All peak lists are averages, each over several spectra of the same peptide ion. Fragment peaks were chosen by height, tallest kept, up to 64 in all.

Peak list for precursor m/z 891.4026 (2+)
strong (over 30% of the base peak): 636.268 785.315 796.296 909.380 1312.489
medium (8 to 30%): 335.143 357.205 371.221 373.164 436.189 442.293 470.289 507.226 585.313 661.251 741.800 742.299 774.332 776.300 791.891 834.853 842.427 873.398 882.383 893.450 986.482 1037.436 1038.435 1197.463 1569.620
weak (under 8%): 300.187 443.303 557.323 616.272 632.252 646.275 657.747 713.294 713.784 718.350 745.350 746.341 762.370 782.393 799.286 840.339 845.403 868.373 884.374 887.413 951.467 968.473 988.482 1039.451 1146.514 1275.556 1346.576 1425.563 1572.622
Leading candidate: LVSGIDC(+57.02)QIC(+57.02)EATC(+57.02)R
Probability correct: 0.99
Modified residues: carbamidomethylation on C7, carbamidomethylation on C10 and carbamidomethylation on C14
Formula: C70H120N22O26S3
Monoisotopic mass: 1780.7906 Da
Matched intensity: 84%
Bond coverage: 13 of 14
Order not fixed by the main ion series: C14-R15
Assignments:
b3: 300.187
y2: 335.143
b4: 357.205
internal SGID: 373.164
y3: 436.189
a5: 442.293
a5 isotope: 443.303
b5: 470.289
y4: 507.226
a6: 557.323
b6: 585.313
y5: 636.268
y11^2: 713.294
y11^2 isotope: 713.784
y12^2: 741.800
y12^2 isotope: 742.299
b7: 745.350
b7 isotope: 746.341
y13-H2O^2: 776.300
y13^2: 785.315
y6: 796.296
y14^2: 834.853
a8: 845.403
b8: 873.398
prec-H2O^2: 882.383
y7: 909.380
b9-H2O: 968.473
b9: 986.482
y8: 1037.436
y8 isotope: 1038.435
y8 2nd isotope: 1039.451
b10: 1146.514
y9: 1197.463
b11: 1275.556
y10: 1312.489
b12: 1346.576
y11: 1425.563
y13: 1569.620

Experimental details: The sample under study is from Zea mays. Precursors were fragmented using CID.